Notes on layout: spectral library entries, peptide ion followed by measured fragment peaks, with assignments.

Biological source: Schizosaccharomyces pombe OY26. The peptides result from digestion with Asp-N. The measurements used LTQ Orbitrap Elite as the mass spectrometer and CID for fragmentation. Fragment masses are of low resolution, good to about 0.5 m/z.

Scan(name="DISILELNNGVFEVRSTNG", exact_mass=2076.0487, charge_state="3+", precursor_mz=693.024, MZ=np.array([201.0, 411.2, 441.4, 447.0, 455.5, 504.9, 525.6, 534.2, 535.2, 542.3, 550.2, 551.0, 585.1, 593.5, 594.1, 595.1, 627.9, 633.3, 634.5, 635.8, 636.6, 637.3, 646.2, 647.2, 653.2, 656.0, 657.1, 662.2, 722.4, 723.6, 724.8, 730.3, 745.4, 746.2, 762.4, 768.6, 771.3, 781.8, 788.5, 815.6, 818.8, 819.6, 823.4, 824.9, 825.6, 851.0, 868.4, 869.3, 872.6, 882.0, 892.3, 907.4, 909.4, 910.5, 924.9, 925.5, 927.2, 936.1, 944.4, 945.0, 1069.4, 1070.5, 1168.5, 1169.6]), y=np.array([16, 15, 14, 19, 53, 16, 15, 28, 32, 14, 34, 14, 55, 38, 97, 18, 47, 33, 28, 32, 24, 15, 46, 45, 15, 30, 20, 70, 26, 20, 15, 18, 40, 32, 25, 23, 17, 14, 17, 18, 35, 100, 19, 28, 60, 31, 21, 47, 24, 24, 28, 19, 74, 43, 34, 44, 18, 38, 26, 49, 21, 20, 20, 28]), annotation=["a2", "b4-H2O", "", "", "y8 2+", "y9 2+", "", "y5", "b10 2+", "b5", "", "", "b11 2+", "", "", "", "", "y6", "", "", "", "", "", "", "", "", "", "", "", "", "", "", "", "", "y7", "y14 2+", "", "", "", "", "", "", "", "y15 2+", "", "", "", "", "y16-H2O 2+", "", "y8-NH3", "", "y8", "y8 M+1", "y17 2+", "", "", "", "b17 2+", "", "b10", "", "b11", ""])
Match confidence: 0.99